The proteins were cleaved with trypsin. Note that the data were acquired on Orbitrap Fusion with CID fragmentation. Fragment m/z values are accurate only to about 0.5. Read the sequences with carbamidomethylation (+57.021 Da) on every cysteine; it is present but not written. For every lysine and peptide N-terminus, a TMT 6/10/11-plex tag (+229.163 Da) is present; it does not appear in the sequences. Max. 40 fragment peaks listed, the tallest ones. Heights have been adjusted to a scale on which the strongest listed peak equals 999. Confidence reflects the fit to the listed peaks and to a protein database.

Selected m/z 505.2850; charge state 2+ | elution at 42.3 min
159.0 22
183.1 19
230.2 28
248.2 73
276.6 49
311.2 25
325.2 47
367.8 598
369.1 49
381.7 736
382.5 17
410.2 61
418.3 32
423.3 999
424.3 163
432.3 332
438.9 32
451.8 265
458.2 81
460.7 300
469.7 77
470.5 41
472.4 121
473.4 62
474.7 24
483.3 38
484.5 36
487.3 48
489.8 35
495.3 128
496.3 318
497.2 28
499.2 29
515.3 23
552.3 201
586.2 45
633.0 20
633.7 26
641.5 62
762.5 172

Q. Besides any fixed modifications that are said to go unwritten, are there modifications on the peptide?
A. None.

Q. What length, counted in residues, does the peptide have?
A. 9 residues.

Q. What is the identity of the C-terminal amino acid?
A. A = alanine.

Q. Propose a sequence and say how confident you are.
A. GHAGPITGA
Reliability: 99%

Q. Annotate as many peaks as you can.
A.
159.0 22 unknown
183.1 19 unknown
230.2 28 y3-H2O
248.2 73 y3
276.6 49 unknown
311.2 25 unknown
325.2 47 unknown
367.8 598 unknown
369.1 49 unknown
381.7 736 b6²⁺
382.5 17 unknown
410.2 61 unknown
418.3 32 unknown
423.3 999 unknown
424.3 163 b2
432.3 332 b7²⁺
438.9 32 unknown
451.8 265 b8-H2O²⁺
458.2 81 y5
460.7 300 b8²⁺
469.7 77 unknown
470.5 41 unknown
472.4 121 unknown
473.4 62 unknown
474.7 24 unknown
483.3 38 unknown
484.5 36 unknown
487.3 48 unknown
489.8 35 unknown
495.3 128 b3
496.3 318 prec-H2O²⁺
497.2 28 unknown
499.2 29 unknown
515.3 23 y6
552.3 201 b4
586.2 45 y7
633.0 20 unknown
633.7 26 unknown
641.5 62 unknown
762.5 172 b6

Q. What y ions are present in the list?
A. y3, y5, y6 and y7.

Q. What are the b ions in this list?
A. b2, b3, b4, b6, b7 and b8.

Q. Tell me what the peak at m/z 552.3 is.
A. m/z: 552.3 | Ion: b4 | Description: the first 4 residues (GHAG), charge 1+

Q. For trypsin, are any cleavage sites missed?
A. None were missed.